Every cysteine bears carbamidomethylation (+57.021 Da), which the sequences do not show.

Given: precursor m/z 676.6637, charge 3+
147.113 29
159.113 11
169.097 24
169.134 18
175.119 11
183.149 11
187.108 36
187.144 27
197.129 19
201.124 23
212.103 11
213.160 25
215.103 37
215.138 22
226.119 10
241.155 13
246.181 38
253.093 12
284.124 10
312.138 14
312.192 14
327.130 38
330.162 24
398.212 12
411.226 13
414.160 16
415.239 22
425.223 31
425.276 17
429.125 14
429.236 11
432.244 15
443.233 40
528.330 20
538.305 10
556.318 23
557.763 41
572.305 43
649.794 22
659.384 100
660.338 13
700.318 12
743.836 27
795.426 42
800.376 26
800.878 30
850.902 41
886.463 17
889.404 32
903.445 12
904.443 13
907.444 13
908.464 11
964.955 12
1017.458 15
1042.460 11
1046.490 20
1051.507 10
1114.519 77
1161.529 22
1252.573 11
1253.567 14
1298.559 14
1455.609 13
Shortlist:
1. VDITLSTHDCGGLSPNDVK 0.99
Chemical formula: C84H138N24O32S
Calculated mass: 2026.9630 Da
Backbone bonds with an ion: 13 of 18
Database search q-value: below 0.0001
Neutral mass: 2026.969 Da
Residues the ladder does not order: G11-S14, P15-D17
Annotated peaks: y1 147.113, a2 187.108, b2 215.103, y2 246.181, PND internal 327.130, b4-18 411.226, SPND internal 414.160, b8-18(2+) 425.223, b4 429.236, y5 572.305, y12(2+) 649.794, y13(2+) 700.318, y14(2+) 743.836, y15(2+) 800.376, y15(2+) 13C 800.878, y16(2+) 850.902, y9 886.463, y17(2+) 907.444, y18(2+) 964.955, y10 1046.490, y11 1161.529

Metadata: The digestion used trypsin. Acquired with HCD fragmentation.